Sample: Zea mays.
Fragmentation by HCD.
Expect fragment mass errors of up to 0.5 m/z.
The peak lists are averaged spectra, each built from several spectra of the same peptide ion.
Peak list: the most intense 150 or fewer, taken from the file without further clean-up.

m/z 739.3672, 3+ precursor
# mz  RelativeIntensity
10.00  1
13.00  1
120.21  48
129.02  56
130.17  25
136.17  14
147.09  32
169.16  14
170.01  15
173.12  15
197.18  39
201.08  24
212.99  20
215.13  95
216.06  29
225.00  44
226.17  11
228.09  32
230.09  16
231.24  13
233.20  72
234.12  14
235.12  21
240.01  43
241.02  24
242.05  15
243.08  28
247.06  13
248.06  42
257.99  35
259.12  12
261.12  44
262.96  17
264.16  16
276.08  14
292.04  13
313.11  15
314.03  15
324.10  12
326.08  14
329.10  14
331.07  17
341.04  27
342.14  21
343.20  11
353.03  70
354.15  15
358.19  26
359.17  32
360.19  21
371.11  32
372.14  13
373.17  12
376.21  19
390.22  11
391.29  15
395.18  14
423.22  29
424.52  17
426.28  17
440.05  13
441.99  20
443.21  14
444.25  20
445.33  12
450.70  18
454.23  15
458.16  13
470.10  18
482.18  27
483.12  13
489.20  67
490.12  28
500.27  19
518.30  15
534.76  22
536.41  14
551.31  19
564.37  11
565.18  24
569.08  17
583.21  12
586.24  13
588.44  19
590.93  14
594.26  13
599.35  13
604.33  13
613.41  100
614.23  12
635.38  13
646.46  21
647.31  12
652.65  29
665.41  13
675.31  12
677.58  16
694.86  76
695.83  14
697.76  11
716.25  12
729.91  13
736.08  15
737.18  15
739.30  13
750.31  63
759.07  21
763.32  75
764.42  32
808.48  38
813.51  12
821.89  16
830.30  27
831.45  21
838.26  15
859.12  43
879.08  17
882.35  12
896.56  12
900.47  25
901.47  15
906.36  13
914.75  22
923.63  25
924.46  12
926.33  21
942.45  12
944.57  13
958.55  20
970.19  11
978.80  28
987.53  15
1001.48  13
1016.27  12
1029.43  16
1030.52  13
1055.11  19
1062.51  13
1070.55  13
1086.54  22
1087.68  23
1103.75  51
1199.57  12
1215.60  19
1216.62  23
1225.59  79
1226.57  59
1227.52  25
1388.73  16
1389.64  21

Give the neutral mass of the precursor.
2215.080 Da; that is (m/z − 1.00728) times 3.

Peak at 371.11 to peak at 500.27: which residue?
That is a gap of 129.16, so it matches glutamate (E) (residue mass 129.04).

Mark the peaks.
y1	147.09
y2	276.08
y3	423.22
y4	551.31
y6	763.32
y7	900.47
y8	1029.43
y10	1225.59
y10(2+)	613.41
y11	1388.73
y11(2+)	694.86
y12(2+)	759.07
y13(2+)	808.48
y14(2+)	859.12
y15(2+)	923.63
y16(2+)	987.53
b2	243.08
b3	371.11
b4	500.27
b10(2+)	594.26
y1-H2O	129.02
b2-H2O	225.00
b4-H2O	482.18
b5-H2O	583.21
a2	215.13
imm. F	120.21
imm. Y	136.17
y6 M+1	764.42
y7 M+1	901.47
y8 M+1	1030.52
y10 M+1	1226.57

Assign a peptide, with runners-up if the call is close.
ELQETVQYPVEHPDKFEK
Chance of being right: 99%
Alternative assignments: none

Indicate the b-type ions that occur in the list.
b2, b3, b4 and b10.

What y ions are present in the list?
y1, y2, y3, y4, y6, y7, y8, y10, y11, y12, y13, y14, y15 and y16.